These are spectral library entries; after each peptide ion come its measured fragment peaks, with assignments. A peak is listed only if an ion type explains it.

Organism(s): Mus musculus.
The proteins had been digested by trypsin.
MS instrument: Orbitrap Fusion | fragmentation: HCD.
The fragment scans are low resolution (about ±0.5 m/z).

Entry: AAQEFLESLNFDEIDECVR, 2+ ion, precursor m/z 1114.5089
Mz 175.12; i 22; ann y1
Mz 243.12; i 12; ann a3
Mz 271.16; i 30; ann b3
Mz 372.21; i 19; ann a4
Mz 377.23; i 18; ann y3
Mz 400.18; i 40; ann b4
Mz 506.24; i 28; ann y4
Mz 519.38; i 21; ann a5
Mz 547.31; i 28; ann b5
Mz 621.32; i 28; ann y5
Mz 643.36; i 16; ann b6-NH3
Mz 660.38; i 28; ann b6
Mz 734.38; i 20; ann y6
Mz 772.32; i 12; ann b7-NH3
Mz 789.48; i 18; ann b7
Mz 858.47; i 13; ann b8-H2O
Mz 863.44; i 29; ann y7
Mz 864.41; i 15; ann y7 iso1
Mz 971.51; i 13; ann b9-H2O
Mz 978.46; i 32; ann y8
Mz 979.45; i 22; ann y8 iso1
Mz 1043.66; i 14; ann y17²⁺
Mz 1125.55; i 50; ann y9
Mz 1126.56; i 26; ann y9 iso1
Mz 1239.55; i 100; ann y10
Mz 1240.56; i 80; ann y10 iso1
Mz 1250.63; i 13; ann b11
Mz 1352.67; i 41; ann y11
Mz 1353.67; i 32; ann y11 iso1
Mz 1439.73; i 45; ann y12
Mz 1440.67; i 36; ann y12 iso1
Mz 1568.67; i 12; ann y13
Confidence: 99%